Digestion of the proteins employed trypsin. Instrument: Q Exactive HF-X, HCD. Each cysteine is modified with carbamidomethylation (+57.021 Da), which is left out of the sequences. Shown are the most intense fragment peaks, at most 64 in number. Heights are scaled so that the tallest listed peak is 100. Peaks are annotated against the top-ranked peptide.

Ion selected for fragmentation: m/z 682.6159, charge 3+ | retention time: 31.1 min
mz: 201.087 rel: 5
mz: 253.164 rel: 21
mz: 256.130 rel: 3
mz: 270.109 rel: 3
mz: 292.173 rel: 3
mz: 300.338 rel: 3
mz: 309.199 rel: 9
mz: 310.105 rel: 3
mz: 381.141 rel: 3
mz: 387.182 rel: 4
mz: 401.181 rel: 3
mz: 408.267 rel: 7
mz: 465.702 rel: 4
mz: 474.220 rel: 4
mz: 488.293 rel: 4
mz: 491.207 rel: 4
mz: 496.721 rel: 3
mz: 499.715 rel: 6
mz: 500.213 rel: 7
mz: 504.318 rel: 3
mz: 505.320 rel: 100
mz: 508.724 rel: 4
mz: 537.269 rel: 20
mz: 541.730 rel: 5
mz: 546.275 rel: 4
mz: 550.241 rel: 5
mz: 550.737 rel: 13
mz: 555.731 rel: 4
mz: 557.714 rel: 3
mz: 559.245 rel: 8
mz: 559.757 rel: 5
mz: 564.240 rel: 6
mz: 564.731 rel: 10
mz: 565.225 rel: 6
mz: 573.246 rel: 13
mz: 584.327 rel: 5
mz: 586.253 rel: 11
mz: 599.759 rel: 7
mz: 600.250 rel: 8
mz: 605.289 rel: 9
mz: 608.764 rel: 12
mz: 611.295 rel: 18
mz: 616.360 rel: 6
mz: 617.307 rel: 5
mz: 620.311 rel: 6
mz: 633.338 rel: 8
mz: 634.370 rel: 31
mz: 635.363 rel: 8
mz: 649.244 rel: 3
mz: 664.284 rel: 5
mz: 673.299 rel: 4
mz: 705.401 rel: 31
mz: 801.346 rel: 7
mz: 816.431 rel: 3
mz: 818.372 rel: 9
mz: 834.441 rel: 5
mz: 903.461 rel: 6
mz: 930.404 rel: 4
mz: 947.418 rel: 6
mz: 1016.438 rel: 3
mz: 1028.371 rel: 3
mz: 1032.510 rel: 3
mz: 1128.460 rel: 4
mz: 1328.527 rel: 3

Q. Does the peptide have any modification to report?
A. Yes. Mods: a heavy SILAC label on R3, phosphorylation on S6, phosphorylation on S9 and a heavy SILAC label on R16.

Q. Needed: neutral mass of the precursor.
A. It is 2044.826 Da, since (m/z − 1.00728) × 3 gives that value.

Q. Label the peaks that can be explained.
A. 201.09: EA internal, 253.16: y4^2, 292.17: y2-NH3, 309.20: y2, 408.27: y3, 488.29: y4-NH3, 505.32: y4, 557.71: b9-H3PO4^2, 620.31: b5, 634.37: y5, 705.40: y6, 816.43: y7-H2O, 818.37: b7-H3PO4, 834.44: y7, 903.46: y8-H3PO4, 947.42: b8-H3PO4, 1028.37: b8-NH3, 1032.51: y9-H3PO4

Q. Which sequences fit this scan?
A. QAR[Label:13C(6)]EES[Phospho]EES[Phospho]EAEPVQR[Label:13C(6)] (99%)

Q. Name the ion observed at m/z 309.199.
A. mz=309.199; ion=y2; description=the last 2 residues (QR), charge 1+

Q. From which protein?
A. HIRA-interacting protein 3 (HIRIP3, Q9BW71), residues 191 to 206.